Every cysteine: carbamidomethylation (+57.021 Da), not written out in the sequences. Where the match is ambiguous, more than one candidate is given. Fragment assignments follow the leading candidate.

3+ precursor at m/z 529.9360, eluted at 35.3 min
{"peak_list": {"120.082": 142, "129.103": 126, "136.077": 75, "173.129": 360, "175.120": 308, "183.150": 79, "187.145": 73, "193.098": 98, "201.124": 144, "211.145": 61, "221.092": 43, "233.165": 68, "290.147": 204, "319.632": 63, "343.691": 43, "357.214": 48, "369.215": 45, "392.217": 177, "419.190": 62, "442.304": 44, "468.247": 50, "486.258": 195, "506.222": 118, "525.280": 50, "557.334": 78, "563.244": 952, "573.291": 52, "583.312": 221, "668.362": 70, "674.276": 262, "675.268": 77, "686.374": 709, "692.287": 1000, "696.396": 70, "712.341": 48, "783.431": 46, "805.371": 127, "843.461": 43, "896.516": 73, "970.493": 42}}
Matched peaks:
- y1, 175.120
- y2, 290.147
- y3, 419.190
- y4, 506.222
- y5, 563.244
- y6, 692.287
- y7, 805.371
- b2, 201.124
- b4, 442.304
- b5, 557.334
- b6, 686.374
- b6 2+, 343.691
- b7, 783.431
- b7 2+, 392.217
- b8, 896.516
- y6-H2O, 674.276
- b6-H2O, 668.362
- a2, 173.129
- internal PL-CO, 183.150
- internal PL, 211.145
- internal KID, 357.214
- internal KIDE, 486.258
Candidates:
1) SIKIDEPLEGSEDR, probability 99%
Modifications: none; Chemical formula: C66H110N18O27; Mass error: +4.6 ppm; Bonds covered: 11 of 13; Protein match: Heterogeneous nuclear ribonucleoprotein K (HNRNPK, P61978); Protein positions: 420-433; Taxon: Homo sapiens; Measured neutral mass: 1586.786 Da; Residues whose order the peaks leave open: S1-I2, K3-I4

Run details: The sample was prepared from Homo sapiens. The fragments were produced by HCD.